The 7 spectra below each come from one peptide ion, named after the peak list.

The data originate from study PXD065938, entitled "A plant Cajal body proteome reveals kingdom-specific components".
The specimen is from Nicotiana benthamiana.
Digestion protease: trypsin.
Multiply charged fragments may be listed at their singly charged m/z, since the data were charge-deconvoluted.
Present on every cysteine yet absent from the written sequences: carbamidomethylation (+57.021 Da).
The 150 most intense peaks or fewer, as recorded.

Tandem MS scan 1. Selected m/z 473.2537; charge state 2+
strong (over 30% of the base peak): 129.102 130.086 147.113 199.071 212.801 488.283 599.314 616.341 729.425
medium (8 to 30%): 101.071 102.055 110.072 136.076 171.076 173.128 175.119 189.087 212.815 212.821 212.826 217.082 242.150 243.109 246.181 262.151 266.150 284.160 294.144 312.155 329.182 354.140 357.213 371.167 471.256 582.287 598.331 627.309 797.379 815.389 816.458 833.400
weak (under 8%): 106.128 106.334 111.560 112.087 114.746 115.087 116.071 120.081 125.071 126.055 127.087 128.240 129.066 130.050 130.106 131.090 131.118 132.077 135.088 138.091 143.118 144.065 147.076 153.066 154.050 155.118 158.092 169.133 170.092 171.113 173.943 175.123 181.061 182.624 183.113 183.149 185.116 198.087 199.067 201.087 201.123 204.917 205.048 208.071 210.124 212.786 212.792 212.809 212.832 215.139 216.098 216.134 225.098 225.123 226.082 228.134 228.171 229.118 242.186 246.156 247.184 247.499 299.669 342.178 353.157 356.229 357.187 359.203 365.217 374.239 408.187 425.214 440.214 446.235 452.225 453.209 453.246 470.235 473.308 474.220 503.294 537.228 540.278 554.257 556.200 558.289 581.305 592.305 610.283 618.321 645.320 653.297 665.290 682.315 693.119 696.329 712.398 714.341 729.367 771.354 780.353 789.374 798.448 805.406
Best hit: ESIQNQVK (very high, 99%)
Peaks accounted for:
y1+: 147.113
y2+: 246.181
y3+: 374.239
y4+: 488.283
y5+: 616.341
y6+: 729.425
y6++: 365.217
y7+: 816.458
b2+: 217.082
y1-H2O+: 129.102
y1-NH3+: 130.086
y2-H2O+: 228.171
y3-H2O+: 356.229
y3-NH3+: 357.213
y4-NH3+: 471.256
y5-NH3+: 599.314
y6-NH3+: 712.398
y7-H2O+: 798.448
b2-H2O+: 199.071
b3-H2O+: 312.155
b4-H2O+: 440.214
b5-H2O+: 554.257
b6-H2O+: 682.315
a1+: 102.055
a2+: 189.087
int. SI-CO: 173.128
int. SI-H2O: 183.113
int. SI: 201.123
int. QV: 228.134
int. IQ: 242.150
int. QN: 243.109
int. SIQ: 329.182
int. NQV: 342.178
int. QNQ: 371.167
int. QNQV: 470.235
imm. Q: 101.071
y1-H2O+ isotope: 130.106
y1-NH3+ isotope: 131.090
y2+ isotope: 247.184

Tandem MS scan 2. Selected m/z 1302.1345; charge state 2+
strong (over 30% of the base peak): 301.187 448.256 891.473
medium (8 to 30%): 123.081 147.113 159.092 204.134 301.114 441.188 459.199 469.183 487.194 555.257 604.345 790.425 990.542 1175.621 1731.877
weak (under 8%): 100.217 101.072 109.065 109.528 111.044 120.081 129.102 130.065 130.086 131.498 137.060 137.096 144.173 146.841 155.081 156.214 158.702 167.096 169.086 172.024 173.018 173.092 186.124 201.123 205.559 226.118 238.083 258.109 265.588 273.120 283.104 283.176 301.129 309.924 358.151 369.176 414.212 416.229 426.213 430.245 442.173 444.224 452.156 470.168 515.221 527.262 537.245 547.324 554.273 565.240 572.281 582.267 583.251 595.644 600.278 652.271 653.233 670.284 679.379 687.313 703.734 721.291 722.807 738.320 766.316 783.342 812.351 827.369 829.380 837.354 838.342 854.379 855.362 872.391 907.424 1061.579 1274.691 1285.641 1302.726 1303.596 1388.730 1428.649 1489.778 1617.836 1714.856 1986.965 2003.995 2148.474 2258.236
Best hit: EGNWISNANQTNVNAVTWGVFPGK (very high, 99%)
Peaks accounted for:
y1+: 147.113
y2+: 204.134
y3+: 301.187
y4+: 448.256
y5+: 547.324
y6+: 604.345
y7+: 790.425
y8+: 891.473
y9+: 990.542
y10+: 1061.579
y11+: 1175.621
y12+: 1274.691
y13+: 1388.730
y14+: 1489.778
y15+: 1617.836
y16+: 1731.877
y19+: 2003.995
b3+: 301.114
b4+: 487.194
b5+: 600.278
b6+: 687.313
b8+: 872.391
b13+: 1428.649
y1-H2O+: 129.102
y1-NH3+: 130.086
y2-H2O+: 186.124
y3-H2O+: 283.176
y4-H2O+: 430.245
y16-NH3+: 1714.856
y19-NH3+: 1986.965
b3-H2O+: 283.104
b4-H2O+: 469.183
b4-NH3+: 470.168
b5-H2O+: 582.267
b5-NH3+: 583.251
b6-NH3+: 670.284
b7-H2O+: 783.342
b8-H2O+: 854.379
b8-NH3+: 855.362
a3+: 273.120
a4+: 459.199
a5+: 572.281
int. PG: 155.081
int. IS: 201.123
int. NW: 301.129
int. GNW: 358.151
int. NWI: 414.212
int. VTWG: 444.224
imm. Q: 101.072
imm. F: 120.081
imm. W: 159.092

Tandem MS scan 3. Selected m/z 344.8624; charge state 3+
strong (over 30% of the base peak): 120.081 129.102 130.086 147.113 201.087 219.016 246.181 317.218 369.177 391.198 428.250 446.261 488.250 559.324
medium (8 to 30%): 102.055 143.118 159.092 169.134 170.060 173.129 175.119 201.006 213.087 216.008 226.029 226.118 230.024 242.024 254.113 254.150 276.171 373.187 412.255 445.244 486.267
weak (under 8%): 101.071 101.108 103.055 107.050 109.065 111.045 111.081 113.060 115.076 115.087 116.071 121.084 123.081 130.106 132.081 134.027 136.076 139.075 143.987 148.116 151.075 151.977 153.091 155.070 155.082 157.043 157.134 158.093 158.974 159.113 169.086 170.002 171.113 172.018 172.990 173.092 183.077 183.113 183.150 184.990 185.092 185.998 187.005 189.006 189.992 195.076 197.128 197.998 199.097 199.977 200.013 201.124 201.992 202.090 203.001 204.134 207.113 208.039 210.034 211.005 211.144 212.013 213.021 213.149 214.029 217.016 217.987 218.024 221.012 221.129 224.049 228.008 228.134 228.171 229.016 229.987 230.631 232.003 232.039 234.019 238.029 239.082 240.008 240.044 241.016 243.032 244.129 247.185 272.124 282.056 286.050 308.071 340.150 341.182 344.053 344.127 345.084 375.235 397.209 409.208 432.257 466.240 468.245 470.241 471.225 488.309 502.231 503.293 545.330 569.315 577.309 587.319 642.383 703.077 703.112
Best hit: FKDPVEAVK (very high, 99%)
Peaks accounted for:
y1+: 147.113
y2+: 246.181
y3+: 317.218
y3++: 159.113
y4+: 446.261
y5+: 545.330
y6+: 642.383
b2+: 276.171
b3+: 391.198
b4+: 488.250
b5+: 587.319
y1-H2O+: 129.102
y1-NH3+: 130.086
y2-H2O+: 228.171
y4-H2O+: 428.250
b3-H2O+: 373.187
b4-H2O+: 470.241
b4-NH3+: 471.225
a5+: 559.324
int. AV-CO: 143.118
int. PV-CO: 169.134
int. AV: 171.113
int. EA-CO: 173.092
int. EA-H2O: 183.077
int. DP-CO: 185.092
int. PV: 197.128
int. EA: 201.087
int. DP: 213.087
int. KD: 244.129
int. KDP: 341.182
int. PVEA: 397.209
imm. K: 101.108
imm. E: 102.055
imm. F: 120.081
imm. F isotope: 121.084
y1-H2O+ isotope: 130.106
y1+ isotope: 148.116
int. EA isotope: 202.090
y2+ isotope: 247.185

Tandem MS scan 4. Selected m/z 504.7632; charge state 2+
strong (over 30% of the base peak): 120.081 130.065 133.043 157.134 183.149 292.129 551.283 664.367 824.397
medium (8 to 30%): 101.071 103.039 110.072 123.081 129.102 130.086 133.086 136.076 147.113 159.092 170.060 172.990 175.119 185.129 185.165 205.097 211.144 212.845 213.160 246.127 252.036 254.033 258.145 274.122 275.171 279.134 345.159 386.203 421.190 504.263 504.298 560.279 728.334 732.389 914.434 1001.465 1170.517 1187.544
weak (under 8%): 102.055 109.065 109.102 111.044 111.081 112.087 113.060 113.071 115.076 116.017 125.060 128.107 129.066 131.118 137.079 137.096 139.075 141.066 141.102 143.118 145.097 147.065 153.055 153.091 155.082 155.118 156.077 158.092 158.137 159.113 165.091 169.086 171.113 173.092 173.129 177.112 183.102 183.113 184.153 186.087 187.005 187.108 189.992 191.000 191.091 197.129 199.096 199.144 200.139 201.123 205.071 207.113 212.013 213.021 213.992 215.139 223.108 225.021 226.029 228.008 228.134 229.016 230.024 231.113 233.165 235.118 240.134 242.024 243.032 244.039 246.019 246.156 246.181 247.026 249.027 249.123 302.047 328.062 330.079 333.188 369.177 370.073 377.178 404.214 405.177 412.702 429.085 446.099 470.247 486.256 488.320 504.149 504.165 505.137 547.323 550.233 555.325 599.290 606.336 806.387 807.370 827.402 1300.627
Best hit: ALCLFEQK (very high, 99%)
Peaks accounted for:
y1+: 147.113
y2+: 275.171
y3+: 404.214
y4+: 551.283
y5+: 664.367
y6+: 824.397
y6++: 412.702
b2+: 185.129
b3+: 345.159
y1-H2O+: 129.102
y1-NH3+: 130.086
y2-NH3+: 258.145
y3-H2O+: 386.203
y6-H2O+: 806.387
y6-NH3+: 807.370
a2+: 157.134
int. FEQ: 405.177
int. CLF: 421.190
int. CLFE: 550.233
imm. Q: 101.071
imm. E: 102.055
imm. F: 120.081
imm. C(cam): 133.043
a2+ isotope: 158.137

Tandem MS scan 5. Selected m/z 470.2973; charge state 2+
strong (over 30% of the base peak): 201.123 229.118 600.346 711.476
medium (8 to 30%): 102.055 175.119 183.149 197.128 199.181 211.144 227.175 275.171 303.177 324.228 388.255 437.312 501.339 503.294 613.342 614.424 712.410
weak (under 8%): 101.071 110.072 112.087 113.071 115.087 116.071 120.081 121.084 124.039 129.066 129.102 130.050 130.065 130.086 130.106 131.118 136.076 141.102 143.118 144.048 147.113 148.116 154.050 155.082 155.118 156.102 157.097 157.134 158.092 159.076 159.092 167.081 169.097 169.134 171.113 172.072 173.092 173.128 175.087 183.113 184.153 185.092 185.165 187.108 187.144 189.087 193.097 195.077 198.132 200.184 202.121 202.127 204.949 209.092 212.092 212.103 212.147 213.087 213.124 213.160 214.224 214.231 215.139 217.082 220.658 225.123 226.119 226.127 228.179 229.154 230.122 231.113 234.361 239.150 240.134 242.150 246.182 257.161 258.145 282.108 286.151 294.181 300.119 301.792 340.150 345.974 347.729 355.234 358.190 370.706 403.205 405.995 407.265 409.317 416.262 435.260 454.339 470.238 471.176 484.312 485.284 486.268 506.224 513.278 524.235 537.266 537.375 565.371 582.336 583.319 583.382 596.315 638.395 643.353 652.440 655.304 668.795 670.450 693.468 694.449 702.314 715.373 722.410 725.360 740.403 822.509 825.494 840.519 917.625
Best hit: VEPILIQK (very high, 99%)
Peaks accounted for:
y1+: 147.113
y2+: 275.171
y3+: 388.255
y4+: 501.339
y5+: 614.424
y6+: 711.476
y7+: 840.519
b2+: 229.118
y1-H2O+: 129.102
y1-NH3+: 130.086
y2-H2O+: 257.161
y2-NH3+: 258.145
y4-NH3+: 484.312
y6-NH3+: 694.449
y6-NH3++: 347.729
y7-H2O+: 822.509
a2+: 201.123
int. PI-CO: 183.149
int. IL-CO: 199.181
int. PI: 211.144
int. IL: 227.175
int. IQ: 242.150
int. PIL: 324.228
int. LIQ: 355.234
int. PILI: 437.312
int. PILIQ: 565.371
imm. Q: 101.071
imm. E: 102.055
y1+ isotope: 148.116
int. PI-CO isotope: 184.153
int. IL-CO isotope: 200.184
a2+ isotope: 202.127
int. PI isotope: 212.147
int. IL isotope: 228.179
b2+ isotope: 230.122

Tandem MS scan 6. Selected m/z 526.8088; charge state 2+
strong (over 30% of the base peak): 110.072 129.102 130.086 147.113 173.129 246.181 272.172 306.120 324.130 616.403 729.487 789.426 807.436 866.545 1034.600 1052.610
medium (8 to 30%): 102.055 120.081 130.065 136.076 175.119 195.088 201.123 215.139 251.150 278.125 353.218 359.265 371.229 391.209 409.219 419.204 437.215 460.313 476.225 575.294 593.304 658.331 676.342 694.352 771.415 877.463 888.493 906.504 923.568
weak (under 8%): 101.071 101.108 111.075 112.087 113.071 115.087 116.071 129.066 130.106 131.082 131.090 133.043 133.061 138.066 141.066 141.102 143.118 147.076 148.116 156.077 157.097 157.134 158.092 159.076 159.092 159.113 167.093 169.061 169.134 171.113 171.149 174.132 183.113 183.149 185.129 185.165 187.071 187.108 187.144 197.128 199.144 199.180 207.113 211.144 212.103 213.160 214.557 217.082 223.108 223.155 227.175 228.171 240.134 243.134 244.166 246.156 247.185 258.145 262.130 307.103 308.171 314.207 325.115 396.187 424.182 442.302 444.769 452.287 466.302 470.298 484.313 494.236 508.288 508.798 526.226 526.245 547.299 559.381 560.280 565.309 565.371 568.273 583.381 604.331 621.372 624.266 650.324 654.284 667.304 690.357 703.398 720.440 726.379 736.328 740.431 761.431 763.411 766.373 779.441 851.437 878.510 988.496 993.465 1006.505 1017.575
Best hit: EGHLGVTLVK (very high, 99%)
Peaks accounted for:
y1+: 147.113
y2+: 246.181
y3+: 359.265
y4+: 460.313
y5+: 559.381
y6+: 616.403
y7+: 729.487
y8+: 866.545
y9+: 923.568
b2+: 187.071
b3+: 324.130
b4+: 437.215
b5+: 494.236
b6+: 593.304
b7+: 694.352
b8+: 807.436
b9+: 906.504
y1-H2O+: 129.102
y1-NH3+: 130.086
y2-H2O+: 228.171
y4-H2O+: 442.302
b2-H2O+: 169.061
b3-H2O+: 306.120
b4-H2O+: 419.204
b5-H2O+: 476.225
b6-H2O+: 575.294
b7-H2O+: 676.342
b8-H2O+: 789.426
b9-H2O+: 888.493
a1+: 102.055
a2+: 159.076
a4+: 409.219
a6+: 565.309
a8+: 779.441
a9+: 878.510
precursor+: 1052.610
int. LG-CO: 143.118
int. GV: 157.097
int. GH-CO: 167.093
int. LG: 171.113
int. VT-CO: 173.129
int. VT-H2O: 183.113
int. LV-CO: 185.165
int. TL-CO: 187.144
int. GH: 195.088
int. TL-H2O: 197.128
int. VT: 201.123
int. LV: 213.160
int. TL: 215.139
int. HL-CO: 223.155
int. GVT-H2O: 240.134
int. HL: 251.150
int. GVT: 258.145
int. GHL: 308.171
int. VTL: 314.207
int. LGVT: 371.229
imm. K: 101.108
imm. H: 110.072
imm. H isotope: 111.075
y1-H2O+ isotope: 130.106
y1-NH3+ isotope: 131.090
y1+ isotope: 148.116
int. VT-CO isotope: 174.132
y2+ isotope: 247.185

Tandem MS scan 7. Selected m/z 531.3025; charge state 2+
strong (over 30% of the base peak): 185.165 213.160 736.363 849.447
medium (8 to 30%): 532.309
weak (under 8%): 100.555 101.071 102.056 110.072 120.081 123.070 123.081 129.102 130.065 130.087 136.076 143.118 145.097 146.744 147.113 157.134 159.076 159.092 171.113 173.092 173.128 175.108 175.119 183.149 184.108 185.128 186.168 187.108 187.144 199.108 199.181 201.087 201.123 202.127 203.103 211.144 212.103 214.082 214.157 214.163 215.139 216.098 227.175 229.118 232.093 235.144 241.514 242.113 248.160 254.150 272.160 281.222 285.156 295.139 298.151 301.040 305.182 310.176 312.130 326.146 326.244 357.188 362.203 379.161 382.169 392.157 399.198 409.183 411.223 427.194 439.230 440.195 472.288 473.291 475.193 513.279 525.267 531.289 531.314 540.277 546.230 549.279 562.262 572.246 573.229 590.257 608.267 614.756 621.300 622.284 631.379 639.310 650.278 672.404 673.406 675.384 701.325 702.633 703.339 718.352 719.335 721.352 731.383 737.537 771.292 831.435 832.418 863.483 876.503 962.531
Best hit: VIIPNNTYK (very high, 99%)
Peaks accounted for:
y1+: 147.113
y2+: 310.176
y3+: 411.223
y4+: 525.267
y5+: 639.310
y6+: 736.363
y7+: 849.447
y8+: 962.531
b2+: 213.160
b3+: 326.244
y1-H2O+: 129.102
y1-NH3+: 130.087
y5-H2O+: 621.300
y5-NH3+: 622.284
y6-H2O+: 718.352
y6-NH3+: 719.335
y7-H2O+: 831.435
y7-NH3+: 832.418
a2+: 185.165
int. IP-CO: 183.149
int. PN-CO: 184.108
int. II-CO: 199.181
int. IP: 211.144
int. PN: 212.103
int. NT: 216.098
int. II: 227.175
int. PNN: 326.146
int. NTY: 379.161
int. PNNT: 427.194
int. IPNN: 439.230
int. PNNTY: 590.257
imm. Y: 136.076
a2+ isotope: 186.168
b2+ isotope: 214.163